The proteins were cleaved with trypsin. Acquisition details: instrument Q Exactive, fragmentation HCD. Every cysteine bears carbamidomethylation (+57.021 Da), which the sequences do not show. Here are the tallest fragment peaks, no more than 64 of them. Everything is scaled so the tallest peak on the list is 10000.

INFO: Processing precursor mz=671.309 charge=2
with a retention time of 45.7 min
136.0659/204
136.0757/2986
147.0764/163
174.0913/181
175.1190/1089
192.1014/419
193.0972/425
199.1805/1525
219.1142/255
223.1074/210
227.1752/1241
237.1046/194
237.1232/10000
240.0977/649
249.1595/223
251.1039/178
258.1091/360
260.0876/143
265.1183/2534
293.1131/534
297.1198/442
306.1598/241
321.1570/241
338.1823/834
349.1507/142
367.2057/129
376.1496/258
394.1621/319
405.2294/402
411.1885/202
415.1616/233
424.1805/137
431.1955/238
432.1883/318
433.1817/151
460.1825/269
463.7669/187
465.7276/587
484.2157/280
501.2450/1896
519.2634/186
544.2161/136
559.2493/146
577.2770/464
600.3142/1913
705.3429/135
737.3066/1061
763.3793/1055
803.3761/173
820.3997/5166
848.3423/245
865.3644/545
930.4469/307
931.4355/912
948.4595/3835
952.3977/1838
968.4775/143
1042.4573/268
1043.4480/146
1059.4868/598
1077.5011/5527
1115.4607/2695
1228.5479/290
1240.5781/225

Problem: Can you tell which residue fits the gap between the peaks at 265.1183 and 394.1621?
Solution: The gap amounts to 129.0438; the matching residue is glutamate (E) at residue mass 129.0426.

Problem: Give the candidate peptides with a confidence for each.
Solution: TYEQGYVYYR, probability 0.99

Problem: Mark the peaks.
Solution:
175.1190: y1
338.1823: y2
501.2450: y3
600.3142: y4
763.3793: y5
820.3997: y6
948.4595: y7
1077.5011: y8
265.1183: b2
394.1621: b3
321.1570: y2-NH3
484.2157: y3-NH3
803.3761: y6-NH3
931.4355: y7-NH3
1059.4868: y8-H2O
376.1496: b3-H2O
237.1232: a2
240.0977: internal-EQ-H2O
258.1091: internal-EQ
293.1131: internal-YE
349.1507: internal-QGY
136.0757: Imm-Y